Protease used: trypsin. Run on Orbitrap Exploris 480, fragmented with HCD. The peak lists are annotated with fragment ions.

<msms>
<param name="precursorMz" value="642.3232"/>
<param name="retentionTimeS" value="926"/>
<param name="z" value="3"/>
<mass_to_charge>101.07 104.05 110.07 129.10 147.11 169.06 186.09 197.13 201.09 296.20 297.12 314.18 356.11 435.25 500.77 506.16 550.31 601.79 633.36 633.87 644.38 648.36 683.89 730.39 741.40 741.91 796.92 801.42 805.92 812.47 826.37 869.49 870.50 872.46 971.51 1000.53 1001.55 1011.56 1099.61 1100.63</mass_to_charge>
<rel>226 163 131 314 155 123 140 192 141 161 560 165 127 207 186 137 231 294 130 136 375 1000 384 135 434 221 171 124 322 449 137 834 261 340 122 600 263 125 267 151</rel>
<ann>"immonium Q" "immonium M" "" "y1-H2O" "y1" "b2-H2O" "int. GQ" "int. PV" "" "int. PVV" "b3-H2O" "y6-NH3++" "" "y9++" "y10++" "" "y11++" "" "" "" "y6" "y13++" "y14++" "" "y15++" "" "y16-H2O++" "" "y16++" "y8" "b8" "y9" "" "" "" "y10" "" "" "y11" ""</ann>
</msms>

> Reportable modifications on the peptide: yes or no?
Nope.

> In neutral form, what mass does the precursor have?
Multiplying (m/z − 1.00728) by 3 gives a neutral mass of 1923.948 Da.

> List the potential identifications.
EGQEDAPVVMGPAPQKGSK [0.99]
Probably mixed in: EALVAAAKEQPAS, 2+, precursor 642.85. Ions: b2 201.09, y7 730.39, y8 801.42, y9 872.46, b10 1011.56